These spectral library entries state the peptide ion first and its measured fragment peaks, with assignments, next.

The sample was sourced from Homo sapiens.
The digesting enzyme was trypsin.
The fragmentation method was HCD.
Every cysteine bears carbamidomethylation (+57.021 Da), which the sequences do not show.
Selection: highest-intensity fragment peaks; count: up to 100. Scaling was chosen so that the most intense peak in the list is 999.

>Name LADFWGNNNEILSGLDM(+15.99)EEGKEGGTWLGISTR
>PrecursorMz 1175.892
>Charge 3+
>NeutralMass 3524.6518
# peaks
{1447.181, 999} = y27^2
{300.154, 752} = b3
{1070.502, 718} = y20^2 isotope
{1126.548, 548} = y21^2
{1070.001, 480} = y20^2
{419.228, 382} = a4
{1439.160, 381}
{1362.147, 375}
{1540.219, 366} = y28^2
{1415.183, 360} = y27-64^2
{1183.087, 325} = y22^2
{1438.680, 311} = y27-17^2
{533.303, 290} = y5
{159.091, 282} = immonium W
{1170.541, 277} = precursor-17^3 isotope
{1026.480, 255} = y19^2
{1248.109, 248} = y23^2 isotope
{1418.678, 239} = y26^2
{447.224, 238} = b4
{1361.672, 237} = y25^2
{605.307, 230} = a5
{633.300, 222} = b5
{363.199, 211} = y3
{1047.562, 197} = y10
{941.440, 187} = y17^2
{1304.621, 184} = y24^2
{185.128, 166} = b2
{1508.709, 163}
{1048.551, 160}
{1177.599, 155}
{1387.161, 134}
{1532.681, 134}
{1531.732, 133} = b14
{690.326, 129} = b6
{884.433, 128}
{235.106, 126}
{681.363, 121} = y13^2
{1247.605, 119} = y23^2
{1038.501, 117}
{1170.202, 114} = precursor-17^3
{157.134, 108} = a2
{1410.657, 108}
{1448.642, 100}
{1671.807, 97}
{520.221, 96} = internal ADFW
{832.472, 94} = y7
{994.484, 90} = y19-64^2
{810.418, 85} = y15^2
{1274.591, 85} = b11
{883.912, 83} = y16^2
{1353.645, 82}
{1149.223, 81}
{1151.559, 81}
{1095.030, 80}
{642.286, 78}
{1095.571, 77}
{724.862, 76}
{1406.684, 75}
{662.344, 74}
{1438.222, 74}
{334.163, 71}
{1329.648, 71} = y25-64^2
{1060.973, 71}
{1149.518, 71}
{1164.873, 69}
{879.864, 69}
{1021.475, 69}
{1330.170, 69}
{1508.147, 68}
{449.178, 67}
{1404.539, 64}
{301.162, 63}
{1216.130, 61}
{108.599, 60}
{457.931, 59}
{1410.142, 56} = y26-17^2
{135.712, 55}
{461.033, 55}
{286.973, 55}
{1688.173, 54}
{103.428, 54}
{104.187, 54}
{100.066, 53}
{170.689, 52}
{294.374, 52}
{1688.428, 51}
{209.378, 48}
{732.250, 48}
{322.509, 45}
{100.627, 43}
Confidence in the match: 99%